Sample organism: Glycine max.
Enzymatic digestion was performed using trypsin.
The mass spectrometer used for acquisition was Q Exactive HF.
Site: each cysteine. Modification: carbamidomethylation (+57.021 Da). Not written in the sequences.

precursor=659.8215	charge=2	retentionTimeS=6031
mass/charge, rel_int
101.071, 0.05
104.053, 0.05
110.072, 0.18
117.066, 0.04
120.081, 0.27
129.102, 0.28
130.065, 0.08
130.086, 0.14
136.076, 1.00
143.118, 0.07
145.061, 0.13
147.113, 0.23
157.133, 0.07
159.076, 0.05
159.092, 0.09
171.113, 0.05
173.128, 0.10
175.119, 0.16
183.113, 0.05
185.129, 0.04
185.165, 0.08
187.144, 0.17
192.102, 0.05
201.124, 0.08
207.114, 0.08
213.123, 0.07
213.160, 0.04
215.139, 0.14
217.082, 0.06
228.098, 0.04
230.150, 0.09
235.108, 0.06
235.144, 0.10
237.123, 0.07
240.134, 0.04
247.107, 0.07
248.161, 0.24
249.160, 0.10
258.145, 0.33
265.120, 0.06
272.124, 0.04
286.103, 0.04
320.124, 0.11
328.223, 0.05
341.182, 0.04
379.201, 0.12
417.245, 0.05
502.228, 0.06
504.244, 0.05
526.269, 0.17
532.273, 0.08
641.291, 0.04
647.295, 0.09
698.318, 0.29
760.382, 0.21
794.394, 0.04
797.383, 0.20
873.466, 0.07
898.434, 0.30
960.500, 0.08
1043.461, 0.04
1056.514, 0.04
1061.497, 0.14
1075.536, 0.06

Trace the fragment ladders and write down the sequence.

The precursor ion at m/z 659.8215 carries charge 2+, so its neutral mass is 1317.628 Da.

y series, C-terminal residue first, counted from water plus a proton (19.018):
y1 147.113: +128.095 = K
y2 248.161: +101.048 = T
y3 379.201: +131.040 = M
y4 526.269: +147.068 = F
y5 641.291: +115.022 = D
y6 698.318: +57.027 = G
y7 797.383: +99.065 = V
y8 898.434: +101.051 = T
y9 1061.497: +163.063 = Y
Last y ion to whole peptide (MH+): 257.14 = possibly E + K, or R + T (order not shown)

b-ion ladder, read starting at the N-terminus, from a single proton (1.007):
b2 145.061: +144.054 = possibly G + S (order not shown)
b3 258.145: +113.084 = L/I

Together the steps give (144.054 Da)LYTVGDFMTK, with each open stretch written as its mass. Read L as L or I.

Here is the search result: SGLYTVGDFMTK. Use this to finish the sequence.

The gap of 144.054 is SG, calculated 144.053.
Calculated mass 1317.627 Da; observed 1317.628 Da.

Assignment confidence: almost certain, 99%
Annotated peaks: 136.08 (imm(Y)), 258.15 (b3+), 898.43 (y8+), 698.32 (y6+), 129.10 (y1-H2O+), 120.08 (imm(F)), 248.16 (y2+), 147.11 (y1+), 797.38 (y7+), 526.27 (y4+), 130.09 (y1-NH3+), 1061.50 (y9+), 145.06 (b2+), 379.20 (y3+), 320.12 (int(GDF)), 173.13 (int(TV-CO)), 230.15 (a3+), 201.12 (int(TV)), 237.12 (int(YT-CO)), 247.11 (int(YT-H2O)), 143.12 (int(GL-CO)), 265.12 (int(YT)), 104.05 (imm(M)), 183.11 (int(TV-H2O)), 504.24 (b5-H2O+), 171.11 (int(GL)), 117.07 (a2+), 641.29 (y5+), 240.13 (b3-H2O+), 272.12 (int(VGD))
Probable co-eluting peptide: GSTDSILDDLER (2+), giving 175.12 (y1+), 417.25 (y3+), 532.27 (y4+), 647.30 (y5+), 760.38 (y6+), 873.47 (y7+), 960.50 (y8+)